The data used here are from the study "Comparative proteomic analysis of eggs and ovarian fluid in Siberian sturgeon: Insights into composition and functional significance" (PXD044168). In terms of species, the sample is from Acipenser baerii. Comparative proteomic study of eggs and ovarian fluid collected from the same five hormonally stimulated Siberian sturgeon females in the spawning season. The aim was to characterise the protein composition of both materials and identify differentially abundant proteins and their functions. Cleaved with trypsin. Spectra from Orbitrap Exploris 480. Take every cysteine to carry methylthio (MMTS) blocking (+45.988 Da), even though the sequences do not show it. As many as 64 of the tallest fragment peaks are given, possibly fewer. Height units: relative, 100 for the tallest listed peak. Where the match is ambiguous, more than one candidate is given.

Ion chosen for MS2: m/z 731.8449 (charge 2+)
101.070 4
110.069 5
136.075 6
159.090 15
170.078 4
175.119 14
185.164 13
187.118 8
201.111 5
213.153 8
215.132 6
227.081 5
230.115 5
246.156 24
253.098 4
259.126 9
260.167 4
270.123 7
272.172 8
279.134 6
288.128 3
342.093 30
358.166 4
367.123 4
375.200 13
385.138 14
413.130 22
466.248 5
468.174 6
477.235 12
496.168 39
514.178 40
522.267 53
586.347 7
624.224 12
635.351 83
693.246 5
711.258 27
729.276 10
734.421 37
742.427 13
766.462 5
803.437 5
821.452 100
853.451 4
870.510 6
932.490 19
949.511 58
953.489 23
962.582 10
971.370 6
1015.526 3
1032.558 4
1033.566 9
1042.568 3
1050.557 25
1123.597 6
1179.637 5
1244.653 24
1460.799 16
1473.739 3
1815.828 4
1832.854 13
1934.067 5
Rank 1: [Gln->pyro-Glu]-QDDATQSVIFEAR (confident)
Mods: cyclisation to pyroglutamate on the N-terminus
Molecular formula: C62H95N17O24
Calculated mass: 1461.6736 Da
Error: +1.1 ppm
Matched intensity: 66%
Neutral mass: 1461.675 Da
Interpreted peaks:
* 101.070 = immonium Q
* 175.119 = y1
* 230.115 = int. TQ
* 246.156 = y2
* 342.093 = b3
* 375.200 = y3
* 385.138 = a4
* 413.130 = b4
* 496.168 = b5-H2O
* 514.178 = b5
* 522.267 = y4
* 624.224 = b6-H2O
* 635.351 = y5
* 711.258 = b7-H2O
* 734.421 = y6
* 803.437 = y7-H2O
* 821.452 = y7
* 932.490 = y8-NH3
* 949.511 = y8
* 1050.557 = y9